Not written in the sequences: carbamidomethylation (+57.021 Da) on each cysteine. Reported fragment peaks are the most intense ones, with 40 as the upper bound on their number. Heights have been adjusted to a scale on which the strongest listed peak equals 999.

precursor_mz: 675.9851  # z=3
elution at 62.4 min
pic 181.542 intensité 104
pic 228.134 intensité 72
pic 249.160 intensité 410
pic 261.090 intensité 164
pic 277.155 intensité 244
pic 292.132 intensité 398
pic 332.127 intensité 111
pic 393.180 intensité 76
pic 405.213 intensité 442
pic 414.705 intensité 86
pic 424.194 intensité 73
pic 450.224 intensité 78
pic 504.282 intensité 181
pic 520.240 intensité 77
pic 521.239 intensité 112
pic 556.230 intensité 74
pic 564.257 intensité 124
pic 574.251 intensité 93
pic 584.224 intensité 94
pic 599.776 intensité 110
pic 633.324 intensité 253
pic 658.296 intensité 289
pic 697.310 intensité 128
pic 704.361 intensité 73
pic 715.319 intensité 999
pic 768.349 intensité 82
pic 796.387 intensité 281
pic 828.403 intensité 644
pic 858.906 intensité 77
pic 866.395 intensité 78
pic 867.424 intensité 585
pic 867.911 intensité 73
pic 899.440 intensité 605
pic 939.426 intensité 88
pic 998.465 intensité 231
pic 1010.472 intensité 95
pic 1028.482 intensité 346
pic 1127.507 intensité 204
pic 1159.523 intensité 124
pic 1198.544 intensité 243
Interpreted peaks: 292.132 = y2 +CL | 393.180 = y3 +T | 521.239 = y5 +AG | 658.296 = y6 +H | 715.319 = y7 +G | 828.403 = y8 +I | 414.705 = y8²⁺ | 899.440 = y9 +A | 450.224 = y9²⁺ | 1028.482 = y10 +E | 1159.523 = y11 +M | 697.310 = y13²⁺ +YA | 277.155 = b2 +LY | 405.213 = b3 +Q | 504.282 = b4 +V | 633.324 = b5 +E | 796.387 = b6 +Y | 867.424 = b7 +A | 998.465 = b8 +M | 1127.507 = b9 +E | 1198.544 = b10 +A | 867.911 = b16²⁺ | 1010.472 = y10-H2O | 866.395 = y16-H2O²⁺ | 858.906 = b16-H2O²⁺ | 249.160 = a2 | 228.134 = QV internal | 261.090 = ME internal | 332.127 = AME internal | 520.240 = YQVE internal
Hits:
  LYQVEYAMEAIGHAGTCL, 99%
Mods: only the fixed ones
Formula: C89H136N22O28S2
Mass error: -0.1 ppm
Termini: one end was not made by the enzyme

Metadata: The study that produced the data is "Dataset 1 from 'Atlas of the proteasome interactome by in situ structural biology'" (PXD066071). The sample under study is from Homo sapiens. Recorded for this sample: treatment: in situ SDA crosslinking with UV; fraction: SEC fraction 7. Digestion was done with trypsin. Source instrument: Orbitrap Eclipse.